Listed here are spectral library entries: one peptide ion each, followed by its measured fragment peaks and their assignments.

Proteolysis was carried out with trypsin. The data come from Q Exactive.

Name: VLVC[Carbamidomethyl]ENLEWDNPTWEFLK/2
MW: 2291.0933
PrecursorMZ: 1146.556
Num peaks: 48
167.733 80
169.342 90
172.938 84
185.165 660 a2
190.739 83
196.213 78
202.201 94
210.775 84
213.160 999 b2
215.525 96
222.587 80
233.232 90
260.107 159 int VC[Carbamidomethyl]
260.198 115 y2
262.087 82 int C[Carbamidomethyl]E-CO
275.091 89
279.354 78
290.081 483 int C[Carbamidomethyl]E
310.916 83
320.430 79
383.418 89
404.124 450 int C[Carbamidomethyl]EN
407.266 208 y3
474.239 93
514.230 102 int PTWE
517.207 150 int C[Carbamidomethyl]ENL
518.298 104 y4-H2O
536.309 109 y4
616.276 126
646.013 90
702.343 97
743.298 91
762.211 96
920.489 679 y7
1034.529 502 y8
1110.677 90
1149.556 346 y9
1335.635 698 y10
1392.674 89
1464.678 497 y11
1479.813 97
1577.770 110 y12
1584.102 92
1607.224 96
1638.467 99
1691.802 302 y13
2059.692 95
2300.383 167
ID confidence: near certain, 99%

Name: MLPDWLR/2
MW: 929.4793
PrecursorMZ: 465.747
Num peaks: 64
70.066 850 P immonium
70.588 26
72.082 125
74.061 46
80.654 46
84.082 45
86.097 905 L/I immonium
89.864 49
100.747 48
101.072 32
104.054 496 M immonium
110.072 28
110.121 29
113.733 35
120.081 275
120.178 29
129.067 31
129.403 30
130.087 42
136.076 108
141.988 29
143.118 45
145.097 116
148.552 28
148.684 28
149.892 26
158.536 29
159.092 135 W immonium
167.550 28
172.116 391
175.119 267 y1
185.093 43 int PD-CO
185.165 41
189.622 29
201.124 38
212.573 31
213.087 104 int PD
213.494 28
217.138 999 a2
223.108 109
233.329 26
239.307 26
240.629 27
245.132 108 b2
271.177 35 y2-NH3
273.686 27
288.203 35 y2
291.161 34
294.182 27
316.639 29
323.075 30
323.849 27
328.692 28
343.684 33 y5++
360.030 33
362.026 40
399.167 34 int PDW
441.334 28
474.283 485 y3
589.310 305 y4
624.489 29
637.372 32
686.363 661 y5
745.158 36
ID confidence: very likely, 95%

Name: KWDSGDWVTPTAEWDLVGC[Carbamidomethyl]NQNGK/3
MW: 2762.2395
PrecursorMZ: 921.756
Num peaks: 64
190.114 45
199.108 158 int TP
201.123 81 int VT
202.571 48
204.134 60 y2
213.160 56 int LV
216.217 54
218.060 51 int GC[Carbamidomethyl]
240.610 53
243.109 46 int NQ
246.182 40
252.134 91 int PTA-H2O
270.144 60 int PTA
277.118 49
285.087 87
298.118 63
298.176 49 int VTP
302.113 201 int WD
312.119 53
318.176 169 y3
335.149 52
371.192 151 int TPTA
392.244 44
395.093 45
399.187 287 int PTAE
407.106 46
413.146 65
415.197 50 int WDL
429.209 74 y4-NH3
446.236 66 y4
500.235 66
526.228 45
543.252 50 y5-NH3
556.093 43
560.278 93 y5
566.605 47
643.328 59
648.566 46
660.263 53
689.288 91 b6
700.293 381 int PTAEWD
720.307 161 y6
759.319 69
760.303 167 y7-NH3
777.330 999 y7
801.341 228
813.378 43
859.371 74 y8-NH3
875.368 77 b7
876.400 397 y8
974.436 319 b8
989.484 221 y9
990.423 43
1057.474 63 b9-H2O
1075.483 432 b9
1104.511 231 y10
1119.771 46
1143.554 60
1172.522 46
1220.600 48
1473.658 88 b13
1580.124 49
2068.949 56
2108.227 54
ID confidence: near certain, 99%

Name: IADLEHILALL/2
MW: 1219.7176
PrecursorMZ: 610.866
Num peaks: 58
84.391 25
86.097 999 L/I immonium
91.291 23
93.990 27
98.688 26
100.744 27
100.746 30
102.422 23
107.306 28
109.268 24
112.156 25
113.500 31
113.731 30
113.733 29
128.091 29
129.403 30
132.102 125 y1
134.087 26
141.121 23
143.193 25
148.047 25
148.546 27
157.134 168 a2
173.503 26
178.054 38
185.129 101 b2
204.713 60
204.718 335
209.981 28
239.095 31
240.623 36
245.186 112 y2
259.465 25
275.961 62
285.010 41
294.932 27
299.062 54
304.181 29
304.342 75
310.657 24
347.689 26
355.070 298
359.033 37
362.324 27
376.557 26
381.132 50
441.911 26
468.152 27
557.201 28
595.107 30
645.846 27
679.340 113 b6
683.682 29
792.426 202 b7
863.465 41
864.463 42
905.506 94 b8
976.545 62 b9
ID confidence: near certain, 99%

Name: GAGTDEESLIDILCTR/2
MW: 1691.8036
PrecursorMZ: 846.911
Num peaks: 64
120.081 444
129.066 256 b2
129.103 406
130.086 59
131.082 227 int GT-CO
136.076 432
141.066 121 int GT-H2O
149.074 64
157.134 64
159.076 219 int GT
159.092 91
169.134 75
175.119 402 y1
183.149 109
185.092 105
186.088 320 b3
187.144 81
189.087 66 int TD-CO
199.108 68
201.124 118 int SL
211.144 73
212.103 114
215.139 64
217.082 119 int TD
242.114 103
244.093 71
245.077 224 int DE
249.124 68
256.093 263 int GTD-H2O
260.106 88
269.124 237 b4-H2O
274.103 122 int GTD
287.135 91 b4
342.203 77 int LID
356.156 80
356.192 65
362.150 72 y3-NH3
366.141 99
374.120 79 int DEE
379.176 310 y3
384.152 112 b5-H2O
402.162 114 b5
492.261 556 y4
495.183 100
496.167 96
507.753 61
513.194 112 b6-H2O
585.216 77
605.344 756 y5
616.690 66
642.235 104 b7-H2O
720.371 682 y6
833.456 974 y7
854.586 61
878.474 60
946.538 395 y8
970.985 63
1033.571 999 y9
1147.730 69
1162.612 432 y10
1291.654 245 y11
1292.655 287 y11 13C
1406.677 380 y12
1606.003 65
ID confidence: near certain, 99%